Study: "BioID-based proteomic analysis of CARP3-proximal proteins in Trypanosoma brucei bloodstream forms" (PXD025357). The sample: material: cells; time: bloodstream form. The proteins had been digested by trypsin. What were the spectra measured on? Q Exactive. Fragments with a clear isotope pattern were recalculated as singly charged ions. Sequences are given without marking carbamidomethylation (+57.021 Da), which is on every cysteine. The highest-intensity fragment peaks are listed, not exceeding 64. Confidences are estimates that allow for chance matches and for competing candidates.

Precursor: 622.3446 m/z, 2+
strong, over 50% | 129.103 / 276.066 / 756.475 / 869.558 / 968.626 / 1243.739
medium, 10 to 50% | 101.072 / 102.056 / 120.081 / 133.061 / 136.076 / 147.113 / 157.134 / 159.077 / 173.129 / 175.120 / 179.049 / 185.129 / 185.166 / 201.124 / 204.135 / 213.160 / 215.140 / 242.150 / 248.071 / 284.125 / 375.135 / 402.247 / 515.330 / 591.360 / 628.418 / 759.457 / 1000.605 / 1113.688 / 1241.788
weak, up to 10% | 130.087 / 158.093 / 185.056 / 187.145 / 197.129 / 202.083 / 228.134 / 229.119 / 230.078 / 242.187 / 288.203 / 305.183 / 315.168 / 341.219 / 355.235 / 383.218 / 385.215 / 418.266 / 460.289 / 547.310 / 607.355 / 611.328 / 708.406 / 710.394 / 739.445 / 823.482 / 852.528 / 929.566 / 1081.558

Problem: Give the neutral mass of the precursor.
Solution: 1242.675 Da, i.e. (m/z − 1.00728) × 2.

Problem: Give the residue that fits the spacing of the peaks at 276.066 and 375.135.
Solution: For a gap of 99.069, the match is valine (V), with residue mass 99.068.

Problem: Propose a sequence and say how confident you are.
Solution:
- N[+0.9840]CVLQILNLR, high

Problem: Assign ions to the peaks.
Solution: 869.558 -> y7, 276.066 -> b2, 756.475 -> y6, 968.626 -> y8, 175.120 -> y1, 628.418 -> y5, 515.330 -> y4, 248.071 -> a2, 375.135 -> b3, 402.247 -> y3, 185.166 -> internal VL-CO, 242.150 -> internal LQ, 101.072 -> Imm-Q, 213.160 -> internal VL, 739.445 -> y6-NH3, 288.203 -> y2, 228.134 -> internal LN, 852.528 -> y7-NH3, 341.219 -> internal VLQ, 158.093 -> y1-NH3, 355.235 -> internal LQI